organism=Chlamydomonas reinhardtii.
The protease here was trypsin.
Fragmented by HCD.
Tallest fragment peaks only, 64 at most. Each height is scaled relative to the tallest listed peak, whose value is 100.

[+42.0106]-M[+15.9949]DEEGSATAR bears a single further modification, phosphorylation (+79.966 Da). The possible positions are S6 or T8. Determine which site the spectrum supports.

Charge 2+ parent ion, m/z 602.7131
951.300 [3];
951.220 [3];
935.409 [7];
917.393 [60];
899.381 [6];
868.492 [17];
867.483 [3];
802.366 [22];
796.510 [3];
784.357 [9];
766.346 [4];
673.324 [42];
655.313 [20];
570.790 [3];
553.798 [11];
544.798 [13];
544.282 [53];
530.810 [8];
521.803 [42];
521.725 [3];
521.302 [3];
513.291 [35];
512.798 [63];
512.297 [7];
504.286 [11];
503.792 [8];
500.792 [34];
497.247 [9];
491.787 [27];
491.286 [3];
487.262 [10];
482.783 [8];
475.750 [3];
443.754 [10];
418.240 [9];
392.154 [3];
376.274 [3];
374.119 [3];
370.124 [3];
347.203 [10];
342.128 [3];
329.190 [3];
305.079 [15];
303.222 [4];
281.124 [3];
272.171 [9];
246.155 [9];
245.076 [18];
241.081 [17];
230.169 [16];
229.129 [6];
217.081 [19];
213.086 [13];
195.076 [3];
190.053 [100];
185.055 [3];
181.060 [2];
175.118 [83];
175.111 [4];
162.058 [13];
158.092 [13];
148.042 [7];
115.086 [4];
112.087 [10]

A modification at S6 accounts for y3+ at 347.203 and y4+ at 418.240, whereas one at T8 does not. S6 carries the modification: [+42.0106]-M[+15.9949]DEEGS[+79.9663]ATAR.

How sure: 99%
Fragment annotation: 190.053 b1+, 175.118 y1+, 917.393 y9-H3PO4+, 544.282 y6-H3PO4+, 673.324 y7-H3PO4+, 802.366 y8-H3PO4+, 217.081 internal DE-CO, 245.076 internal DE, 241.081 b2-CH4SO+, 305.079 b2+, 158.092 y1-NH3+, 162.058 a1+, 112.087 immonium R-NH3, 347.203 y3+, 487.262 y5-H3PO4+, 246.155 y2+, 418.240 y4+, 229.129 y2-NH3+, 370.124 b3-CH4SO+, 374.119 internal DEE, 329.190 y3-H2O+